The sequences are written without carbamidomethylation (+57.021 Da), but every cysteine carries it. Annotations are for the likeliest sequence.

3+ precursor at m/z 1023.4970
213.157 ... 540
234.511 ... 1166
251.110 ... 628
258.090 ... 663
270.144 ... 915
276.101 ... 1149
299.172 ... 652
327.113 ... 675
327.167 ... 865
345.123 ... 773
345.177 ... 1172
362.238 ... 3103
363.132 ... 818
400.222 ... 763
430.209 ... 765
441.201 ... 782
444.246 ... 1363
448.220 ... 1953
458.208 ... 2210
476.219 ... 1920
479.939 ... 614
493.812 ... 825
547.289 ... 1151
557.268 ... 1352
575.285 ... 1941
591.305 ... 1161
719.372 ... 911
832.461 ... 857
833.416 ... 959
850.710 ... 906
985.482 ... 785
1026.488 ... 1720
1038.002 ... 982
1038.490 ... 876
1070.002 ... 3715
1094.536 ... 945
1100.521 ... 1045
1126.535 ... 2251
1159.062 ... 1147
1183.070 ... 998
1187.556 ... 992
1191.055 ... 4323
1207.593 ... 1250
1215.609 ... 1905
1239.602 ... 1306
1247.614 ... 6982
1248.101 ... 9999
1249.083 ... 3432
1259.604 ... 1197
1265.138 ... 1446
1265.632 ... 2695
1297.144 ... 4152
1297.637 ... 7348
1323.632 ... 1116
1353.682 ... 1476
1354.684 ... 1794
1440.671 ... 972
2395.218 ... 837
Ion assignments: 362.238: y3 +SKK, 591.305: y5 +ND, 719.372: y6 +Q, 832.461: y7 +L, 1323.632: y11, 1026.488: y17^2+, 1070.002: y18^2+ +S, 1126.535: y19^2+ +I, 1191.055: y20^2+ +E, 1247.614: y21^2+ +I, 1297.144: y22^2+ +V, 1353.682: y23^2+ +L, 1440.671: y25^2+ +SS, 276.101: b3 +MGS, 363.132: b4 +S, 476.219: b5 +L, 575.285: b6 +V, 1239.602: b22^2+, 1038.002: y18-64^2+, 1094.536: y19-64^2+, 1159.062: y20-64^2+, 1215.609: y21-64^2+, 1265.138: y22-64^2+, 258.090: b3-18, 345.123: b4-18, 458.208: b5-18, 557.268: b6-18, 448.220: a5, 547.289: a6, 213.157: internal-LV, 345.177: internal-GSSL, 1038.490: y18-64^2+ isotope, 1248.101: y21^2+ isotope, 1265.632: y22-64^2+ isotope, 1297.637: y22^2+ isotope
Proposed peptides:
* MGSSLVIEISEEEVNKM[+15.9949]ESQLQNDSKK - 0.99
Molecular formula: C126H214N34O50S2
Theoretical neutral mass: 3067.4689 Da
Precursor error: +0.1 ppm
Intensity explained: 76%
Backbone bonds with an ion: 14 of 26
Precursor neutral mass: 3067.469 Da

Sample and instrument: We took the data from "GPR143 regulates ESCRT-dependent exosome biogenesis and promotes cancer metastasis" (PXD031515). The sample analysed here came from Homo sapiens. Data acquired on Q Exactive.